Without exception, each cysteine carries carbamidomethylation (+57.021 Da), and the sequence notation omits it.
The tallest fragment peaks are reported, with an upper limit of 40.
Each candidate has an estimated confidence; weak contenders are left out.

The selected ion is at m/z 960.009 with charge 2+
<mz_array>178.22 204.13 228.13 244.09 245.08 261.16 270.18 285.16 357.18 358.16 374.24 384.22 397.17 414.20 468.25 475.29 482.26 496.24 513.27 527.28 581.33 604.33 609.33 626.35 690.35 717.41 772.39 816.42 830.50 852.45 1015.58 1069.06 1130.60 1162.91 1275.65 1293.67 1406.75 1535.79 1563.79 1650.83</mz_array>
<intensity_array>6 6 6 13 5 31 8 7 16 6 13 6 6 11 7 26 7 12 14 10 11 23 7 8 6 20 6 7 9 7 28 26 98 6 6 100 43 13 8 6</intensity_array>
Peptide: VGLNELYN[Deamidated]GQILETIGGK (99%)
Modified residues: deamidation on N8
Formula: C85H139N21O29
Monoisotopic mass: 1918.0048 Da
Matched intensity: 82%
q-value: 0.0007
Observed mass: 1918.003 Da
Ion assignments:
204.13  y(2)
261.16  y(3)
374.24  y(4)
475.29  y(5)
604.33  y(6)
717.41  y(7)
830.50  y(8)
1015.58  y(10)
1130.60  y(11)
1293.67  y(12)
1406.75  y(13)
1535.79  y(14)
270.18  b(3)
384.22  b(4)
513.27  b(5)
626.35  b(6)
1275.65  y(12)-18
816.42  y(15)-18^2
496.24  b(5)-17
609.33  b(6)-17
772.39  b(7)-17
228.13  int(LN)
244.09  int(NE)
285.16  int(GLN)
357.18  int(LNE)
414.20  int(GLNE)

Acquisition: Species: Homo sapiens. Digestion enzyme: trypsin. Mass spectrometer: Orbitrap Fusion Lumos. Fragmentation method: HCD.